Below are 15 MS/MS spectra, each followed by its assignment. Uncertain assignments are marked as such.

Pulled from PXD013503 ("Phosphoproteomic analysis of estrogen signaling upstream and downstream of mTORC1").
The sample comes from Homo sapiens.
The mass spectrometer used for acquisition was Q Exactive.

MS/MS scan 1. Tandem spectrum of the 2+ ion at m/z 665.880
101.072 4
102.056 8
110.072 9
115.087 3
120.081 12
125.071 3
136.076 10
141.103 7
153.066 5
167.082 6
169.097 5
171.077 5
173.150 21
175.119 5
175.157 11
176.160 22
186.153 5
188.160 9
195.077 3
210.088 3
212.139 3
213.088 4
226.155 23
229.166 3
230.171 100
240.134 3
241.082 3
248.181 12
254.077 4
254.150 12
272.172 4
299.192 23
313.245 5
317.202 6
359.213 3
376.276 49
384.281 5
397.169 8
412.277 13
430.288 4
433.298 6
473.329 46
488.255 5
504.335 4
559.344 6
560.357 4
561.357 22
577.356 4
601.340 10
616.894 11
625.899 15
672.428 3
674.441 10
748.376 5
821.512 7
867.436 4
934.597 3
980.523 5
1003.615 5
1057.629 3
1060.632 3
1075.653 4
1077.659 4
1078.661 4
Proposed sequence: [TMT6plex]-S[Phospho]LFLGQK[TMT6plex], 0.99
PTMs: a TMT 6/10/11-plex tag on the N-terminus, phosphorylation on S1 and a TMT 6/10/11-plex tag on K7 | Formula: C53[13C]8H102N11[15N]2O17P | Explained intensity: 40% | Bond coverage: 6 of 6 | Measured neutral mass: 1329.745 Da
Annotation:
101.072,immonium Q
120.081,immonium F
230.171,cleaved tag
376.276,y1
397.169,b1
412.277,b2-98
504.335,y2
559.344,b3-98
560.357,b3-98 M+1
561.357,y3
616.894,precursor-98^2
672.428,b4-98
674.441,y4
821.512,y5
934.597,y6

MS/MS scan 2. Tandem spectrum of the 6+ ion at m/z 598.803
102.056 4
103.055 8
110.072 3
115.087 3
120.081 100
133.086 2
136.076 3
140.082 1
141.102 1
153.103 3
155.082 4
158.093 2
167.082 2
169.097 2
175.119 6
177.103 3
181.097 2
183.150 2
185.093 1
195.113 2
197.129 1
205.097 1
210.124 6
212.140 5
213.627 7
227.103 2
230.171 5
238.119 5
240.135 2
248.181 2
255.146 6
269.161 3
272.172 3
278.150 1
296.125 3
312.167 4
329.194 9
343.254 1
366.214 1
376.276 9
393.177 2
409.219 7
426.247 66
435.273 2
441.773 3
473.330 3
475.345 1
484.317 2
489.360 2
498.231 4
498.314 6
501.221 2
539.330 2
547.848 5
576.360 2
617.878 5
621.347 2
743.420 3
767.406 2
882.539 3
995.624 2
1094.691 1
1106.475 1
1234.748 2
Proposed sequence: unidentified
Measured neutral mass: 3586.774 Da

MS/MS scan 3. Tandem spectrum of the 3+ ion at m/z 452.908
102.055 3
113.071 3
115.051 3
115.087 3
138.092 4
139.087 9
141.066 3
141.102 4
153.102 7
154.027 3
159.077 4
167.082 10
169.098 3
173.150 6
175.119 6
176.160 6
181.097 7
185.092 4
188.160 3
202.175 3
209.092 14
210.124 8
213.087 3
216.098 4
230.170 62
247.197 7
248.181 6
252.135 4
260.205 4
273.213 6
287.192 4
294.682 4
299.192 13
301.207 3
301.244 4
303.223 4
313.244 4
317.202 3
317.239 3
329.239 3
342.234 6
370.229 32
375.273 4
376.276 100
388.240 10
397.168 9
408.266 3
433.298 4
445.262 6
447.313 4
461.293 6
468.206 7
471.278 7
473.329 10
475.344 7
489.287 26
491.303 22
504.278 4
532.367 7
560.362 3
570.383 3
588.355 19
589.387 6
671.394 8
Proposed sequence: [TMT6plex]-GTTVT[Phospho]PDK[TMT6plex], 0.95
PTMs: a TMT 6/10/11-plex tag on the N-terminus, phosphorylation on T5 and a TMT 6/10/11-plex tag on K8 | Formula: C50[13C]8H100N11[15N]2O21P | Explained intensity: 55% | Bond coverage: 7 of 7 | Measured neutral mass: 1355.702 Da
Annotation:
185.092,int(PD-28)
213.087,int(PD)
230.170,cleaved tag
287.192,b1
294.682,y3^2
370.229,b2-18
376.276,y1
388.240,b2
461.293,a3
471.278,b3-18
489.287,b3
491.303,y2
560.362,a4
588.355,b4
671.394,b5-98

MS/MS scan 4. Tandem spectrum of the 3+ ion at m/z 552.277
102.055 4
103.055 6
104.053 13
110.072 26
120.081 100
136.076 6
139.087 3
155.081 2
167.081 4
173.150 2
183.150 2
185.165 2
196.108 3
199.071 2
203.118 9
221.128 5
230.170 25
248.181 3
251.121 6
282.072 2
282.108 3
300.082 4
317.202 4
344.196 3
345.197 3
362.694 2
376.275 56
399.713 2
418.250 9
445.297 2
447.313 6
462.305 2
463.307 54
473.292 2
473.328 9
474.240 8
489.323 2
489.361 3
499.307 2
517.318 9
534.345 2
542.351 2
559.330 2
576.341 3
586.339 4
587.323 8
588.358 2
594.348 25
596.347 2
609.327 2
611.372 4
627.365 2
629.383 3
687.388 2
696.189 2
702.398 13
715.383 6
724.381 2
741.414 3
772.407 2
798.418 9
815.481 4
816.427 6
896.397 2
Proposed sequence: [TMT6plex]-STVS[Phospho]ETFMSK[TMT6plex], 0.90; else [TMT6plex]-STVSET[Phospho]FMSK[TMT6plex], 0.10
PTMs: a TMT 6/10/11-plex tag on the N-terminus, phosphorylation on S4 and a TMT 6/10/11-plex tag on K10 | Formula: C63[13C]8H118N13[15N]2O25PS | Explained intensity: 63% | Bond coverage: 7 of 9 | Measured neutral mass: 1653.809 Da
Annotation (top candidate):
102.055,immonium E
104.053,immonium M
120.081,immonium F
230.170,cleaved tag
317.202,b1
362.694,y4-17^2
376.275,y1
418.250,b2
445.297,y2-18
463.307,y2
489.323,a3
499.307,b3-18
517.318,b3
576.341,y3-18
586.339,b4-98
594.348,y3
715.383,b5-98
741.414,y4
816.427,b6-98
896.397,b6-18

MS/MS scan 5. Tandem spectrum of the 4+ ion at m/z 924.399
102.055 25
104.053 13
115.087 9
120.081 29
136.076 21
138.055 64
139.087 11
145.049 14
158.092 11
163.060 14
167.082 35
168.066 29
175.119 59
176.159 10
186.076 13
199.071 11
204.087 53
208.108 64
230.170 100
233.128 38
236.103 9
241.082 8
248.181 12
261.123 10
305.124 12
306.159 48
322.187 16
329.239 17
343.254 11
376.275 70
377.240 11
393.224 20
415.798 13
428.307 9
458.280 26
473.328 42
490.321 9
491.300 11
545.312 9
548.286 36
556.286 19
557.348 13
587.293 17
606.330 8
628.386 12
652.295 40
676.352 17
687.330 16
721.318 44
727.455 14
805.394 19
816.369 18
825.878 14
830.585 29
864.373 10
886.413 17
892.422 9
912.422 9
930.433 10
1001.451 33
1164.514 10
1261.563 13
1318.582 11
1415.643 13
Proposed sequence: none found
Measured neutral mass: 3693.567 Da

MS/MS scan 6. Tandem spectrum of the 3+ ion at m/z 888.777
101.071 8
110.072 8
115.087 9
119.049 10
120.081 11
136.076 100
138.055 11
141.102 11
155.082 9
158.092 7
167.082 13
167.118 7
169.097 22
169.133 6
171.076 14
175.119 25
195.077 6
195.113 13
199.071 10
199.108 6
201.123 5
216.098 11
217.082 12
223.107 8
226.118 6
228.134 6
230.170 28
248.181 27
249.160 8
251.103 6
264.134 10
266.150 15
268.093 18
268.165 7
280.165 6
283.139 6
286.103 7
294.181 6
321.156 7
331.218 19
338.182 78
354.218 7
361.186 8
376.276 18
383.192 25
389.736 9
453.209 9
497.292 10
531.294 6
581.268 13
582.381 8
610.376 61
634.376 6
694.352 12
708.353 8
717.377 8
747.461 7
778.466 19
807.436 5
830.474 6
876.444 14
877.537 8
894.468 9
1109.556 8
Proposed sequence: no peptide assigned
Measured neutral mass: 2663.309 Da

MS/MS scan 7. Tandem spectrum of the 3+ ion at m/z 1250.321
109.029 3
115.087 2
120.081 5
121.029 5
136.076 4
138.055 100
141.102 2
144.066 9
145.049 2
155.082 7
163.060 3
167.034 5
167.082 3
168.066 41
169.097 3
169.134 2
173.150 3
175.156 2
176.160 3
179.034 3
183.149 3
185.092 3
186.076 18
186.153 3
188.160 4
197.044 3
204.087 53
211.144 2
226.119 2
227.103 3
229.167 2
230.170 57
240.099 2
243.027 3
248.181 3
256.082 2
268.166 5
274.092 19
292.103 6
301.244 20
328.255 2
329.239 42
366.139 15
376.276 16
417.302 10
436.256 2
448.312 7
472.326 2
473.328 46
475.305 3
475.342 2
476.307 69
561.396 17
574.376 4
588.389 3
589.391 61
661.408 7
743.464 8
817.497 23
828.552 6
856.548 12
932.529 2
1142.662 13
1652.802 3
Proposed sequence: unknown
Measured neutral mass: 3747.941 Da

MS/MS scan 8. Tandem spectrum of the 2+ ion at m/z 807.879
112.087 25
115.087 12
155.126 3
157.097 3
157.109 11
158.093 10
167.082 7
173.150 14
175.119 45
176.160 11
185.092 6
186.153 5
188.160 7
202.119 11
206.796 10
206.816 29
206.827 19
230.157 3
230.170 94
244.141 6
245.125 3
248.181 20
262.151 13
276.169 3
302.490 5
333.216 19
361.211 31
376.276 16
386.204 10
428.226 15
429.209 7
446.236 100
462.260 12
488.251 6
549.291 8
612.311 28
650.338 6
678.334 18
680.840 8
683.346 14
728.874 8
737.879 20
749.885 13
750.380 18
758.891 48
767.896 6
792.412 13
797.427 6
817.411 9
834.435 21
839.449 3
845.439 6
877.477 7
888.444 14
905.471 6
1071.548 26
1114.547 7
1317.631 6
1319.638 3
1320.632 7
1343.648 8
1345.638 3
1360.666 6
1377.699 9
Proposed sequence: [TMT6plex]-MTSERAPS[Phospho]PSSR, 0.99
PTMs: a TMT 6/10/11-plex tag on the N-terminus and phosphorylation on S8 | Formula: C59[13C]4H109N19[15N]O25PS | Explained intensity: 65% | Bond coverage: 9 of 11 | Measured neutral mass: 1613.743 Da
Annotation:
112.087,immonium R-17
157.097,int(PS-28)
157.109,y1-18
158.093,y1-17
167.082,int(PS-18)
175.119,y1
185.092,int(PS)
230.170,cleaved tag
244.141,y2-18
245.125,y2-17
262.151,y2
333.216,a1
361.211,b1
428.226,y4-18
429.209,y4-17
446.236,y4
462.260,b2
549.291,b3
612.311,y6-98
650.338,a4
678.334,b4
683.346,y7-98
758.891,precursor-98^2
817.411,b5-17
834.435,b5
839.449,y8-98
877.477,a6
888.444,b6-17
905.471,b6
1071.548,b8-98

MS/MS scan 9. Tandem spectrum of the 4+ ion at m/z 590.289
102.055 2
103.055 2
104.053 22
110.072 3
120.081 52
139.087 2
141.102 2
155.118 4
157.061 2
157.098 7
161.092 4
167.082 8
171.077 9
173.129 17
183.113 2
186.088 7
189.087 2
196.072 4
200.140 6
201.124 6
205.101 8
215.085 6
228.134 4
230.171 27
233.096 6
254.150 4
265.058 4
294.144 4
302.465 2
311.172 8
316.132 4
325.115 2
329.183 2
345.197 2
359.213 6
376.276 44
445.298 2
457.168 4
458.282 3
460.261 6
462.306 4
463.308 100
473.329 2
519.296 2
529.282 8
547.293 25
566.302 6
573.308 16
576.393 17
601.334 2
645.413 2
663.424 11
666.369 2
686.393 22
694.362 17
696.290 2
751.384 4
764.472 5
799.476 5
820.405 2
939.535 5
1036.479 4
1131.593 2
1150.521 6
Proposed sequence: no confident match
Measured neutral mass: 2357.127 Da

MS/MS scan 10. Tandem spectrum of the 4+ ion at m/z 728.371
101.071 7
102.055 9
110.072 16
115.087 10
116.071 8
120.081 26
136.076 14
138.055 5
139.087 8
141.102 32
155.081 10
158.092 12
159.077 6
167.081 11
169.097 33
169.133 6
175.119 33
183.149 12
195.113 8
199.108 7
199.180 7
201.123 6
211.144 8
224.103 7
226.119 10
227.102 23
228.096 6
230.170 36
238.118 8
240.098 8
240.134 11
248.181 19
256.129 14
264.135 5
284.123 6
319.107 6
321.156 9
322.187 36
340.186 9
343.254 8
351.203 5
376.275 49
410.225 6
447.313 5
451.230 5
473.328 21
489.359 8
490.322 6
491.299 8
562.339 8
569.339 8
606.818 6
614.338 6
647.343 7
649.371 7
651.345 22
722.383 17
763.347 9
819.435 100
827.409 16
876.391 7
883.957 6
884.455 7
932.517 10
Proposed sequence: no reliable match
Measured neutral mass: 2909.455 Da

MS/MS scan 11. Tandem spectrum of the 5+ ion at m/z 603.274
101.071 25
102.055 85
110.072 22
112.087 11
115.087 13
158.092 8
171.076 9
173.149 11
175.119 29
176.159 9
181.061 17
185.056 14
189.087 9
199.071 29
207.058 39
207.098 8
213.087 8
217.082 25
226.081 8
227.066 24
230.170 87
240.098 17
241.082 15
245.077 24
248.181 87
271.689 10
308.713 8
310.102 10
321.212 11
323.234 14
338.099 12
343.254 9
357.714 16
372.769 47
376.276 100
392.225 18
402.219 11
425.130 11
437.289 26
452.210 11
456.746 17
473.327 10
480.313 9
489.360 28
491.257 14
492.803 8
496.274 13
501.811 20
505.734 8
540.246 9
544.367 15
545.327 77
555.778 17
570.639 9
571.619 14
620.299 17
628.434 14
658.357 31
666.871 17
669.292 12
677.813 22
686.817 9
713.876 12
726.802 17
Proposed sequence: [TMT6plex]-RRGDS[Phospho]ES[Phospho]EEDEQDSEEVRLK[TMT6plex] isolated at M+1, 0.99
PTMs: a TMT 6/10/11-plex tag on the N-terminus, phosphorylation on S5, phosphorylation on S7 and a TMT 6/10/11-plex tag on K20 | Formula: C109[13C]8H195N33[15N]2O53P2 | Explained intensity: 51% | Bond coverage: 11 of 19 | Measured neutral mass: 3011.334 Da (M+1 peak)
Annotation:
101.071,immonium Q
102.055,immonium E
112.087,immonium R-17
230.170,cleaved tag
271.689,b2^2
323.234,y3^2
357.714,b4^2
372.769,y4^2
376.276,y1
392.225,b5-98^2
437.289,y5^2
456.746,b6-98^2
489.360,y2
492.803,y6-18^2
501.811,y6^2
505.734,b6^2
540.246,b7-98^2
545.327,y7^2
628.434,y3-17
658.357,y9-17^2
666.871,y9^2
669.292,b9-98^2
726.802,b10-98^2

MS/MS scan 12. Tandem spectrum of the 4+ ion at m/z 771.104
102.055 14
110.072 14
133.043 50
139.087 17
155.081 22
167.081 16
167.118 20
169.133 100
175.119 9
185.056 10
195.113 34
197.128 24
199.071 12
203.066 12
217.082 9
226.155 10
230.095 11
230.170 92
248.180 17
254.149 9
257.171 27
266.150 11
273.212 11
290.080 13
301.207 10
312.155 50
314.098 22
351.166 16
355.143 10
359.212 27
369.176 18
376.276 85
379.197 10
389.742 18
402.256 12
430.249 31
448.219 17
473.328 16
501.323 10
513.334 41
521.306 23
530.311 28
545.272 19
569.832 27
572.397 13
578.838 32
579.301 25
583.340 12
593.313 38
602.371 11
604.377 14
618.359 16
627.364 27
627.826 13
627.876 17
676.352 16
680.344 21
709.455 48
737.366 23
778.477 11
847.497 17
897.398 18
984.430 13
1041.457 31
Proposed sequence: none found
Measured neutral mass: 3080.387 Da

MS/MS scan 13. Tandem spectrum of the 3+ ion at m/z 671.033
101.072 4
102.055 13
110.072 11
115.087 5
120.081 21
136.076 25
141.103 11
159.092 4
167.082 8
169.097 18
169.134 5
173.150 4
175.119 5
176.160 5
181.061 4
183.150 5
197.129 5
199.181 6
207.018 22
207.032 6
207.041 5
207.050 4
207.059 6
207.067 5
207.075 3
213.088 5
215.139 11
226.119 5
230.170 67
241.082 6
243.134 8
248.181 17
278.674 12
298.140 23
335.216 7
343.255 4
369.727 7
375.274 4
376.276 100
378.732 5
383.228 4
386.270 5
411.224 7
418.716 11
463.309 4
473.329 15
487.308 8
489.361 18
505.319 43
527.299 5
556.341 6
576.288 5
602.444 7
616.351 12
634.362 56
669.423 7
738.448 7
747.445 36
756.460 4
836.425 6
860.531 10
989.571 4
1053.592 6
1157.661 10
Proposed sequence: [TMT6plex]-RT[Phospho]SLSPAEILEEK[TMT6plex], 0.55; else [TMT6plex]-RTS[Phospho]LSPAEILEEK[TMT6plex], 0.40
Measured neutral mass: 2010.077 Da
Annotation (top candidate):
102.055,immonium E
141.103,int(PA-28)
169.097,int(PA)
215.139,int(EI-28)
230.170,cleaved tag
243.134,int(EI)
278.674,b3-98^2
298.140,int(PAE)
335.216,b4-98^2
376.276,y1
378.732,b5-98^2
386.270,b1
411.224,int(PAEI)
418.716,b5-18^2
487.308,y2-18
505.319,y2
527.299,b8-98^2
556.341,b3-98
576.288,b8^2
616.351,y3-18
634.362,y3
669.423,b4-98
747.445,y4
756.460,b5-98
836.425,b5-18
860.531,y5
989.571,y6
1053.592,b8-98
1157.661,y8

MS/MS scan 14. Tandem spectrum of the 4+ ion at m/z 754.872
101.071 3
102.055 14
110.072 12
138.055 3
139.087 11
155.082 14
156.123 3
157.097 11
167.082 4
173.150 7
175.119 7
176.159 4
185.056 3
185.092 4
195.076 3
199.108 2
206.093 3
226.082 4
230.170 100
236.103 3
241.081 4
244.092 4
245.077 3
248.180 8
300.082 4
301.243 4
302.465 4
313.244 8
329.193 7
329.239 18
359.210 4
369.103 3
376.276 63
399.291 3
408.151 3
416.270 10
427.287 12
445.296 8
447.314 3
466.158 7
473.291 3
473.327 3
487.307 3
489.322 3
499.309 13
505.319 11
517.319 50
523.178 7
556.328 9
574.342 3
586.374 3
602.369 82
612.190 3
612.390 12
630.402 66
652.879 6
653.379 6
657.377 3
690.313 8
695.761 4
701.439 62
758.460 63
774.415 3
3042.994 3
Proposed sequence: no confident match
Measured neutral mass: 3015.459 Da

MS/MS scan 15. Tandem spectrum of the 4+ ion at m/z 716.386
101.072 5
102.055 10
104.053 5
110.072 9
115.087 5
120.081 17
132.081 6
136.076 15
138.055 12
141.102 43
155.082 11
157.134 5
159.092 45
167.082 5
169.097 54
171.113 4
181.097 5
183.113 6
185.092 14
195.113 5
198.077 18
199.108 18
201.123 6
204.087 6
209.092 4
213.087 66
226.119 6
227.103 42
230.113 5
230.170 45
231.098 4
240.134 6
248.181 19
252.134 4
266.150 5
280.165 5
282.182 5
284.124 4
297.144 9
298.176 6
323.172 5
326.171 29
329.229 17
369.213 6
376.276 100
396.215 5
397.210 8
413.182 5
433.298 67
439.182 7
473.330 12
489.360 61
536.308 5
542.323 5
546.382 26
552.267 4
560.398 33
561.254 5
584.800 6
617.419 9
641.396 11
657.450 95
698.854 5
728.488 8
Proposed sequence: unidentified
Measured neutral mass: 2861.515 Da